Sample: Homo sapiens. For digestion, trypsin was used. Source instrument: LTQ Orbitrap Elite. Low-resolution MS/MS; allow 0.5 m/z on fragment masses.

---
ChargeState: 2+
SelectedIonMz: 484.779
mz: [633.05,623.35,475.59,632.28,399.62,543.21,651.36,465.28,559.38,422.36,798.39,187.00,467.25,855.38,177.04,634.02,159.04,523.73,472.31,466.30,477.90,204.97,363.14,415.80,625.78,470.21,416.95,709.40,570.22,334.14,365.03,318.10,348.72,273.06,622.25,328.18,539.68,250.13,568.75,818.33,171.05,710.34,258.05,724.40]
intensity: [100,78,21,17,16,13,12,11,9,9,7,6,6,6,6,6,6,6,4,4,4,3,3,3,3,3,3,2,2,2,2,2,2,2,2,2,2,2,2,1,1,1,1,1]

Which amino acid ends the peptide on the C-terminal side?
Lysine, i.e. K.

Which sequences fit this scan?
LGFWSQVK(+4) [confident]

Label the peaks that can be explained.
159.04 → W immonium
250.13 → y2
318.10 → b3
399.62 → y6^2
465.28 → y4
466.30 → y4+i
475.59 → precursor-H2O^2
651.36 → y5
798.39 → y6
855.38 → y7

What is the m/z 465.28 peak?
mz=465.28; ion=y4; description=the last 4 residues (SQVK), charge 1+

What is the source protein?
Protein arginine N-methyltransferase 6 (PRMT6, Q96LA8), residues 205 to 212.

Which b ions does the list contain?
b3.